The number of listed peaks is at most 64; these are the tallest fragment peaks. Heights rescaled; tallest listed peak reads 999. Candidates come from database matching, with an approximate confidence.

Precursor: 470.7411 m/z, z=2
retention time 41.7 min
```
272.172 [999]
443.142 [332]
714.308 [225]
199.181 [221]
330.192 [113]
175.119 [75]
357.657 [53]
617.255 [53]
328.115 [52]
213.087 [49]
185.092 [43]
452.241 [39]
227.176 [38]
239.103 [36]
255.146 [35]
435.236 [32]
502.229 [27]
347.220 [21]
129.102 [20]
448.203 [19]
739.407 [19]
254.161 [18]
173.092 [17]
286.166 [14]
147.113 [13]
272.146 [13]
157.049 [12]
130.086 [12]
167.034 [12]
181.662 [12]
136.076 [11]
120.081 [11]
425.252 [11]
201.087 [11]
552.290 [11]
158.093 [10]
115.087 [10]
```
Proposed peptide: LLPDDDPR (confidence 99%)
Modified residues: none; Calculated mass: 939.4662 Da; Error: +1.6 ppm; Explained intensity: 83%; Bonds covered: 5 of 7; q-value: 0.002; Species: Mycobacterium tuberculosis; Specificity: one end was not made by the enzyme; Residues whose order the peaks leave open: none
Peak labels:
y_1-NH3 158.093
y_1 175.119
int(PD-CO) 185.092
a_2 199.181
int(PD) 213.087
b_2 227.176
y_2-H2O 254.161
y_2-NH3 255.146
y_2 272.172
int(PDD) 328.115
y_6++ 357.657
int(PDDD) 443.142
y_4 502.229
y_5 617.255
y_6 714.308

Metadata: The sample derives from Mycobacterium tuberculosis H37Rv. Protein digestion was performed with trypsin. Instrument used: Orbitrap Eclipse.